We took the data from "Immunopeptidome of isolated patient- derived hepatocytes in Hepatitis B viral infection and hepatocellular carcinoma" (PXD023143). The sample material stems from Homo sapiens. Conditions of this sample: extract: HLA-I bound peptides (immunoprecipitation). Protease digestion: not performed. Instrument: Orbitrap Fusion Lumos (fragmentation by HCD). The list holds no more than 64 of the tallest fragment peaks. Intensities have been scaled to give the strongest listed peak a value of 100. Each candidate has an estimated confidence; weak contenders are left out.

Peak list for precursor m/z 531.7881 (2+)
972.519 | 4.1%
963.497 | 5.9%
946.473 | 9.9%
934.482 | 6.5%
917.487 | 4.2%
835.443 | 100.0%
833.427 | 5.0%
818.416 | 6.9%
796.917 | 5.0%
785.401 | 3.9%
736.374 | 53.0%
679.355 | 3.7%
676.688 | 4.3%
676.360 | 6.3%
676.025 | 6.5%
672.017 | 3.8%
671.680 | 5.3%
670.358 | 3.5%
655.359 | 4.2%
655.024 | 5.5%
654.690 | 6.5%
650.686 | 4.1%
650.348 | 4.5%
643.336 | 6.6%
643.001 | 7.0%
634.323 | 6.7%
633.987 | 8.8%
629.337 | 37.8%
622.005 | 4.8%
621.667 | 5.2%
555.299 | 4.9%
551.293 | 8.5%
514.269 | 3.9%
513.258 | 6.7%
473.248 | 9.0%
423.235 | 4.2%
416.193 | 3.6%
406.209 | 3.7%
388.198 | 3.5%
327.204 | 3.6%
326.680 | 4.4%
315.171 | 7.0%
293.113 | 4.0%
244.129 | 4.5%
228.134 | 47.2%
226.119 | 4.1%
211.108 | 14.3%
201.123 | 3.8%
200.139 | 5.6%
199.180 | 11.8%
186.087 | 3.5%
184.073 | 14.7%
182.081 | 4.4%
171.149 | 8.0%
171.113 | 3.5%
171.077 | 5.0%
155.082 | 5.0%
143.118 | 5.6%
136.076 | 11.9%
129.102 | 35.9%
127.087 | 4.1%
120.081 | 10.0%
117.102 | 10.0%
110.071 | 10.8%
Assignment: VQVGQQRTF (99%)
Modifications: none
Chemical formula: C46H75N15O14
Mass error: -0.1 ppm
Bonds covered: 6 of 8
Observed mass: 1061.562 Da
Residues the ladder does not order: R7-F9
Explained peaks: 120.081 -> F immonium | 186.087 -> internal GQ | 200.139 -> a2 | 211.108 -> b2-NH3 | 228.134 -> b2 | 327.204 -> b3 | 406.209 -> y3-NH3 | 423.235 -> y3 | 473.248 -> y8-H2O 2+ | 551.293 -> y4 | 679.355 -> y5 | 736.374 -> y6 | 818.416 -> y7-NH3 | 835.443 -> y7 | 946.473 -> y8-NH3 | 963.497 -> y8